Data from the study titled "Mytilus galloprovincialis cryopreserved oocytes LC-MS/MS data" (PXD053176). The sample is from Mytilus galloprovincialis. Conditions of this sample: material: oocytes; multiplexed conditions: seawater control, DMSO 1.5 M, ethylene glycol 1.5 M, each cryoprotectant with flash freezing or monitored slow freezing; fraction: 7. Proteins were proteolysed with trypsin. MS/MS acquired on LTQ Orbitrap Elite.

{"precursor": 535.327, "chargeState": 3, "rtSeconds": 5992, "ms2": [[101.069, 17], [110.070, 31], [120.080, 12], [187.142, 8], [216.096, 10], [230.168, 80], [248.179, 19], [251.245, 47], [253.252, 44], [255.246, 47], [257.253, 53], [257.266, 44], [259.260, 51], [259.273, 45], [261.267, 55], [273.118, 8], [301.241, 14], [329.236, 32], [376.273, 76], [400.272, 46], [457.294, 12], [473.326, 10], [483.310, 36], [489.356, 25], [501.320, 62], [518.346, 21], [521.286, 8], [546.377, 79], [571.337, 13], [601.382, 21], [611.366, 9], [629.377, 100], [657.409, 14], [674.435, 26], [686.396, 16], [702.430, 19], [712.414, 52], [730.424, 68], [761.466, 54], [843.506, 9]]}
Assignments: 376.273 = y1 +K(+229.16) | 489.356 = y2 +L | 546.377 = y3 +G | 674.435 = y4 +Q | 761.466 = y5 +S | 329.236 = b1 +(+229.16)-V | 400.272 = b2 +A | 501.320 = b3 +T | 629.377 = b4 +Q | 730.424 = b5 +T | 843.506 = b6 +I | 657.409 = y4-NH3 | 483.310 = b3-H2O | 611.366 = b4-H2O | 712.414 = b5-H2O | 301.241 = a1 | 473.326 = a3 | 601.382 = a4 | 702.430 = a5 | 216.096 = internal SQ | 273.118 = internal SQG | 101.069 = immonium Q | 230.168 = intact tag
Peptide call: (+229.16)-VATQTISQGLK(+229.16)
Confidence: very strong, 99%
Formula: C65[13C]8H128N16[15N]2O21
Calculated monoisotopic mass: 1602.9711 Da
Matched intensity: 62%
Backbone bonds with an ion: 10 of 10
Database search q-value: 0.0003
Species: Mytilus galloprovincialis
Precursor neutral mass: 1602.959 Da